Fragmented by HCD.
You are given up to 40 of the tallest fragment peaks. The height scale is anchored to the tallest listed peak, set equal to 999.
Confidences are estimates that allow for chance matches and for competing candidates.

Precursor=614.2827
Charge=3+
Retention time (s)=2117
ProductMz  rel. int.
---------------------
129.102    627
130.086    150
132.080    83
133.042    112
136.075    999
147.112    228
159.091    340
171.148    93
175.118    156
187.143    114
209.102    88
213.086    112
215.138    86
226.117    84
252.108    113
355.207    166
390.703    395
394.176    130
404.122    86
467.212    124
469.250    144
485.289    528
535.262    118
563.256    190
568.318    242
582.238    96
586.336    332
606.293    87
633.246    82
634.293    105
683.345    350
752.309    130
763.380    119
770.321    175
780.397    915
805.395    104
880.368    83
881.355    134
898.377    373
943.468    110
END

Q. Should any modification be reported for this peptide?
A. No, nothing to report.

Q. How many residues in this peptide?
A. Its length is 16 residues.

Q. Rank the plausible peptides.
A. WGNHSSTQYPDVNHAK (98%)

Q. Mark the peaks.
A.
- y1, 147.11
- y3, 355.21
- y4, 469.25
- y5, 568.32
- y6, 683.35
- y7, 780.40
- y7^2, 390.70
- y8, 943.47
- b5, 582.24
- b7, 770.32
- b8, 898.38
- y1-H2O, 129.10
- y1-NH3, 130.09
- b7-H2O, 752.31
- b8-H2O, 880.37
- b8-NH3, 881.36
- internal HA, 209.10
- internal PD, 213.09
- internal NH, 252.11
- internal PDVNH, 563.26
- internal PDVNHA, 634.29
- Imm-Y, 136.08
- Imm-W, 159.09